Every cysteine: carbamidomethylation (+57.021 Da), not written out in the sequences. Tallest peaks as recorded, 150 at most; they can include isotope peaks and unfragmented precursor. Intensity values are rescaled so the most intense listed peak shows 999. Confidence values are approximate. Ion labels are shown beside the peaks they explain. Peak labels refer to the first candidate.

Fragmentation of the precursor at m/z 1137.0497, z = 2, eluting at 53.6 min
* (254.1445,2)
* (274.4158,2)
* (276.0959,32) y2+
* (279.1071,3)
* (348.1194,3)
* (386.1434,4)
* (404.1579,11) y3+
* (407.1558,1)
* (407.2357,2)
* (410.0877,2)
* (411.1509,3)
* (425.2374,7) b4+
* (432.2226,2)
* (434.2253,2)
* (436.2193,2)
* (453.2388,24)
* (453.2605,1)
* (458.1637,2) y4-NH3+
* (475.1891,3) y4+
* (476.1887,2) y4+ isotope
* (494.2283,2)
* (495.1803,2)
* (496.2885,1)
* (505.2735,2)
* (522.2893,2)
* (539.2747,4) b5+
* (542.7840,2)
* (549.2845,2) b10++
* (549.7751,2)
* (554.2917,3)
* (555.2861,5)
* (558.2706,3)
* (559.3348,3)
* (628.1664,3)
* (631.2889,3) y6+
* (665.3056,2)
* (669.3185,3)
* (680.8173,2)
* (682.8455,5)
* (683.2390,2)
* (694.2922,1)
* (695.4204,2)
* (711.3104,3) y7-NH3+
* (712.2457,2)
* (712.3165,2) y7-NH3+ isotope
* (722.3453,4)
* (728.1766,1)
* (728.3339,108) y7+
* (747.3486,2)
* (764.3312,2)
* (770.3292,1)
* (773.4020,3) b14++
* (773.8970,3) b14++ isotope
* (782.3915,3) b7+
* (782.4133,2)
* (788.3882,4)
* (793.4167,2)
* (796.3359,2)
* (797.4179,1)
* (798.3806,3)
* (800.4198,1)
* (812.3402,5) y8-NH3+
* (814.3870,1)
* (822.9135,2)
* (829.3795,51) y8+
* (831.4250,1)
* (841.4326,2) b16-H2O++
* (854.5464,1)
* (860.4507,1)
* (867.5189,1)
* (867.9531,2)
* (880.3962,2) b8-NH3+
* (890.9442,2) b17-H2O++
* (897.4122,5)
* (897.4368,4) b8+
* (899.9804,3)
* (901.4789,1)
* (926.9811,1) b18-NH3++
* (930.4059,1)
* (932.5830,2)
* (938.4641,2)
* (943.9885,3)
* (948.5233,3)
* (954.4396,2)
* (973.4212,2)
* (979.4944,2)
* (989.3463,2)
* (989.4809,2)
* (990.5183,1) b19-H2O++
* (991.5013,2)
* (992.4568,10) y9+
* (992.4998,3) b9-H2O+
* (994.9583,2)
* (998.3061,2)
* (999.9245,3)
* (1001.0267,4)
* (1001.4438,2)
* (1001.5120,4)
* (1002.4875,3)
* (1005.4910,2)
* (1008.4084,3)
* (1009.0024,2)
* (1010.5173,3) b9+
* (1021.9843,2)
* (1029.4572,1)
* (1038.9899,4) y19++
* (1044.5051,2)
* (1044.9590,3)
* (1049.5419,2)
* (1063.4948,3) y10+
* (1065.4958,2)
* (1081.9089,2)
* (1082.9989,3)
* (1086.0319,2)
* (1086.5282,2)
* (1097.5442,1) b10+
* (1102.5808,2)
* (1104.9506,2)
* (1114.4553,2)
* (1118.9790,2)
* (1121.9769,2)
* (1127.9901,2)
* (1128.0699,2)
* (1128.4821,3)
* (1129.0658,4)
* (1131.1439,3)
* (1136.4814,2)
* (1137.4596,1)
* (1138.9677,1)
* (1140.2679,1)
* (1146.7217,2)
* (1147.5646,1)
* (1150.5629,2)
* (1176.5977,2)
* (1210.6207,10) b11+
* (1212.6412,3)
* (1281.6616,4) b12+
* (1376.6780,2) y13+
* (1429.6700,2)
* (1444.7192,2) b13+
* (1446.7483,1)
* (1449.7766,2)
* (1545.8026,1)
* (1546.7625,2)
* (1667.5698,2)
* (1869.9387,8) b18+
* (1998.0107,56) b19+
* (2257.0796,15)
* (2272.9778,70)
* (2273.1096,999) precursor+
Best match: VPVENKDDLSLAYTPGVAQPC
P(correct): 0.90
Mods: only the fixed ones
Chemical formula: C99H157N25O34S
Calculated monoisotopic mass: 2272.1045 Da
Share of listed intensity explained: 79%
Backbone bonds with an ion: 15 of 20
Precursor neutral mass: 2272.085 Da
Peptide ends: one end was not made by the enzyme
Order taken from the database: V1-P2, V3-E4, K6-D7, G16-V17, P20-C21

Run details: Digestion: trypsin.